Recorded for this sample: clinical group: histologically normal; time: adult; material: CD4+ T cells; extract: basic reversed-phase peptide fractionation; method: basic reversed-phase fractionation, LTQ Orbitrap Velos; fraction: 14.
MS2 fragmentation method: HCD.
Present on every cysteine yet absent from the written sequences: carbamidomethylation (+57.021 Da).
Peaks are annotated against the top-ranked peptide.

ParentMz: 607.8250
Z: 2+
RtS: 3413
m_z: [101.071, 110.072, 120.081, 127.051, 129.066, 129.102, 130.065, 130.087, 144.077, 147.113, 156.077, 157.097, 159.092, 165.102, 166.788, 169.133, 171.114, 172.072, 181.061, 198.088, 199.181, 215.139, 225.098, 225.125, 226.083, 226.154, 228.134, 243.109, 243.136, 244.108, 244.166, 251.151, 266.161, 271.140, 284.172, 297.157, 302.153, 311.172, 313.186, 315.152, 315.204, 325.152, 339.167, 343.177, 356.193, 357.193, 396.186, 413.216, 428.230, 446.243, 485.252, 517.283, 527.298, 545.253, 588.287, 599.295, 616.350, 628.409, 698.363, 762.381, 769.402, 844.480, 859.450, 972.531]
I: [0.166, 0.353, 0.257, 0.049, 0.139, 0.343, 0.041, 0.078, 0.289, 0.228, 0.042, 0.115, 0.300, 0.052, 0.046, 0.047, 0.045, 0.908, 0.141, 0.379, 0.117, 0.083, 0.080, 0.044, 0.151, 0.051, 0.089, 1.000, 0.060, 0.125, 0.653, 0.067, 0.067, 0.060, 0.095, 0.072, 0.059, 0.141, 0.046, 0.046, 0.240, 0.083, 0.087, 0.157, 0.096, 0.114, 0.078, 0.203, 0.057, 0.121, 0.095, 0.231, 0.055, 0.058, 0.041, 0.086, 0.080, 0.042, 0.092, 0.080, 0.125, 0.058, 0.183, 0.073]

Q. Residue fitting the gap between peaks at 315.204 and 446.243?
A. Gap of 131.039 observed, consistent with residue mass 131.040 for methionine (M).

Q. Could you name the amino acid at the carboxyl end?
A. That is lysine (K).

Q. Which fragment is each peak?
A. 147.113 -> y1 +K, 244.166 -> y2 +P, 315.204 -> y3 +A, 446.243 -> y4 +M, 517.283 -> y5 +A, 616.350 -> y6 +V, 859.450 -> y8 +GW, 972.531 -> y9 +L, 172.072 -> b1 +[+43.0058]-Q, 243.109 -> b2 +A, 356.193 -> b3 +L, 413.216 -> b4 +G, 599.295 -> b5 +W, 698.363 -> b6 +V, 769.402 -> b7 +A, 129.102 -> y1-H2O, 130.087 -> y1-NH3, 226.154 -> y2-H2O, 428.230 -> y4-H2O, 225.098 -> b2-H2O, 226.083 -> b2-NH3, 339.167 -> b3-NH3, 396.186 -> b4-NH3, 144.077 -> a1, 171.114 -> int LG, 244.108 -> int GW, 302.153 -> int VAM, 343.177 -> int GWV, 357.193 -> int LGW, 101.071 -> imm Q, 159.092 -> imm W

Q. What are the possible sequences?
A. [+43.0058]-QALGWVAMAPK
Reliability: firm

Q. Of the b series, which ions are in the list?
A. b1, b2, b3, b4, b5, b6 and b7.

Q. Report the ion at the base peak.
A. The annotation at m/z 243.109 is b2, which stands for the first 2 residues (QA), charge 1+.

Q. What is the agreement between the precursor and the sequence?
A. Using the theoretical m/z of 607.8212, one obtains an error of +6.3 ppm.

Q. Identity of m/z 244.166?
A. m/z 244.166 = y2; the last 2 residues (PK), charge 1+.